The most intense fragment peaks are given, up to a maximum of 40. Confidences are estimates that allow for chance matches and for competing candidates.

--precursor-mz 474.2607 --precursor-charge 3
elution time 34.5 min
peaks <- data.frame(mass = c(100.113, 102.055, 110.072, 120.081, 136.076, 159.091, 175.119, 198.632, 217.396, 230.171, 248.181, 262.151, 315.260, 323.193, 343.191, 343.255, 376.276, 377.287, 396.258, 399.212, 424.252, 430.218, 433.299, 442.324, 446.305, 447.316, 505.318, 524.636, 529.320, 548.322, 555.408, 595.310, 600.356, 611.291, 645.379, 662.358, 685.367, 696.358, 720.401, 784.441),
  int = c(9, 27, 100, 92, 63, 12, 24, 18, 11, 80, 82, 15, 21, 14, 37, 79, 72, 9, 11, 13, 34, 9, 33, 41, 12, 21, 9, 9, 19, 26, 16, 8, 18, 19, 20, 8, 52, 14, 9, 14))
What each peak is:
175.119  y1
102.055  imm E
136.076  imm Y
230.171  intact tag
Proposed peptide: (+229.16)-ALLSPEDYQR [60%]; else something unlisted [40%]
Measured neutral mass: 1419.760 Da

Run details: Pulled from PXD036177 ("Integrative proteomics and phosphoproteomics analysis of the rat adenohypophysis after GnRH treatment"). Sampled organism(s): Rattus norvegicus. Recorded for this sample: material: adenohypophysis; multiplexed conditions: negative control and GnRH (gonadorelin) treated. Proteolysis was carried out with trypsin. Precursors were fragmented using HCD; instrument: Q Exactive HF.